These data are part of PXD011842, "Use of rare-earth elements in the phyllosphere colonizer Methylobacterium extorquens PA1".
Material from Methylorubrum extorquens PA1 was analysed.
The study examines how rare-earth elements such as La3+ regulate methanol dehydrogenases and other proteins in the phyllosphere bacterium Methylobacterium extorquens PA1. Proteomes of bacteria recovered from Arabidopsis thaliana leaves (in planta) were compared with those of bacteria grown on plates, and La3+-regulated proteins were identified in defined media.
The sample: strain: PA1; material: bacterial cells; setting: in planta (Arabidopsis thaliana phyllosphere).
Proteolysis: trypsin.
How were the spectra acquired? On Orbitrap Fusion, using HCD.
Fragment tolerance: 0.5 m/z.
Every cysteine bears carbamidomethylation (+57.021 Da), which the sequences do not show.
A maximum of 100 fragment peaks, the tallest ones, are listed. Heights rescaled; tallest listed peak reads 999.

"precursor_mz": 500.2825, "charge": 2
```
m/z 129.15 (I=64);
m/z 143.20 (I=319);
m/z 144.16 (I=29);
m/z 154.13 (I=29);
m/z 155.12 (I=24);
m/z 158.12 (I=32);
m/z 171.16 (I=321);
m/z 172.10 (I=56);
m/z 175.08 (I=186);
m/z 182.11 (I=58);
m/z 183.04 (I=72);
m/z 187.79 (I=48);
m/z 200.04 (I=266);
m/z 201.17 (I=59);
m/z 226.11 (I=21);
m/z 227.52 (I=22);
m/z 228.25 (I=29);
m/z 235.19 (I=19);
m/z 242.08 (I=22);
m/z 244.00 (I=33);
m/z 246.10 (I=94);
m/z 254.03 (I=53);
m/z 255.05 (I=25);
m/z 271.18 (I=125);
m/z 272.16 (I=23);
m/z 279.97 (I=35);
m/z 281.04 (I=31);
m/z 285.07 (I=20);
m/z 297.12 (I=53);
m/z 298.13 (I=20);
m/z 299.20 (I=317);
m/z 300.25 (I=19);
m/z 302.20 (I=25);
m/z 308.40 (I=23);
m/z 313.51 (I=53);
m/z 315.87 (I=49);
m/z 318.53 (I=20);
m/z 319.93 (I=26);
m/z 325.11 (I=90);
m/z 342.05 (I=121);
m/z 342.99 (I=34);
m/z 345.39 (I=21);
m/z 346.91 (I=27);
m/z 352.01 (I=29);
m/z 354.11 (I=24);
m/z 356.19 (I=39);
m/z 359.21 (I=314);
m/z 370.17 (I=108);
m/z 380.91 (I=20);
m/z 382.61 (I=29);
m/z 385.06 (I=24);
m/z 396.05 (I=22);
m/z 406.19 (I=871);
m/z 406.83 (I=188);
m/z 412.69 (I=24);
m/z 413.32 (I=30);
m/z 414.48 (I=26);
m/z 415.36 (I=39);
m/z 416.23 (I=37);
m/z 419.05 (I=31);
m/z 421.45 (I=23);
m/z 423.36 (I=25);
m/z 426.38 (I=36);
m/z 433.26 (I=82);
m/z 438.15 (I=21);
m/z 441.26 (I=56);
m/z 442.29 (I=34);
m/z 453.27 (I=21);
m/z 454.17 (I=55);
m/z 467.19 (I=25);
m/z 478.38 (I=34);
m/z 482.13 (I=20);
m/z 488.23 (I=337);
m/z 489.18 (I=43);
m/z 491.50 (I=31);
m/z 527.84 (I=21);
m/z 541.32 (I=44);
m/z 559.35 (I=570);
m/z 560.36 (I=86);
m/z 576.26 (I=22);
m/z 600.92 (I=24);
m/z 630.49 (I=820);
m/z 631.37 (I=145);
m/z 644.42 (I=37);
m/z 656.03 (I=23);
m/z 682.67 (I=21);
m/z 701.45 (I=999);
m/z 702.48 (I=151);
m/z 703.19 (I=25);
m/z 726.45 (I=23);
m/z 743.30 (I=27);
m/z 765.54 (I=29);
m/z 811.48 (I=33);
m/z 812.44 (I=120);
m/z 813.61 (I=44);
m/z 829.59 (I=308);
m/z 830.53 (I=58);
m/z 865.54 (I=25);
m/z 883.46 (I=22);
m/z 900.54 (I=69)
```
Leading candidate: VAQAAAELAR (very strong)
Modified residues: none
Formula: C42H74N14O14
Theoretical neutral mass: 998.5509 Da
Mass error: -0.4 ppm
Matched intensity: 60%
Bond coverage: 9 of 9
Measured neutral mass: 998.550 Da
Residues whose order the peaks leave open: none
Annotated peaks: 701.45 (y7), 630.49 (y6), 559.35 (y5), 488.23 (y4), 171.16 (b2), 143.20 (a2), 299.20 (b3), 359.21 (y3), 829.59 (y8), 175.08 (y1), 702.48 (y7 iso1), 631.37 (y6 iso1), 271.18 (a3), 812.44 (y8-NH3), 370.17 (b4), 246.10 (y2), 560.36 (y5 iso1), 900.54 (y9), 830.53 (y8 iso1), 441.26 (b5), 541.32 (y5-H2O), 813.61 (y8-NH3 iso1), 489.18 (y4 iso1), 811.48 (y8-H2O), 423.36 (b5-H2O)